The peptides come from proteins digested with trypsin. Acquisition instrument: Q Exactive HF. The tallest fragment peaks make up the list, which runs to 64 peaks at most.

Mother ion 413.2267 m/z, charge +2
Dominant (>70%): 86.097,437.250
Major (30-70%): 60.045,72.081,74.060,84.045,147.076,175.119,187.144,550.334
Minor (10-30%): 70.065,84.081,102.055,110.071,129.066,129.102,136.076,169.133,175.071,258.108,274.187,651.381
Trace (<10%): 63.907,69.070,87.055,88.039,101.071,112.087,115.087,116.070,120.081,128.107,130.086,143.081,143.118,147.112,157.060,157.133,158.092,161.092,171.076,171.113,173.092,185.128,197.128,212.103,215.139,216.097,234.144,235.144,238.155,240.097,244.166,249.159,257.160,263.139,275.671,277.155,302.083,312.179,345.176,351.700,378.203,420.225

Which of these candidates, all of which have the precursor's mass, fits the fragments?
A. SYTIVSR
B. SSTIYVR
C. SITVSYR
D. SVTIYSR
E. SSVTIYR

Final answer: B, SSTIYVR. b and y ion matches: 1 for A, 7 for B, 1 for C, 1 for D and 3 for E.

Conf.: 0.99
Annotated peaks: a1 = 60.045 | immonium V = 72.081 | immonium T = 74.060 | immonium L/I = 86.097 | immonium R-NH3 = 112.087 | immonium Y = 136.076 | a2 = 147.076 | b2-H2O = 157.060 | y1-NH3 = 158.092 | b2 = 175.071 | y1 = 175.119 | int TI-CO = 187.144 | int TI-H2O = 197.128 | int TI = 215.139 | int YV-CO = 235.144 | int IY-CO = 249.159 | y2-NH3 = 257.160 | b3-H2O = 258.108 | int YV = 263.139 | y2 = 274.187 | y4 2+ = 275.671 | int IY = 277.155 | int TIY = 378.203 | y3-NH3 = 420.225 | y3 = 437.250 | y4 = 550.334 | y5 = 651.381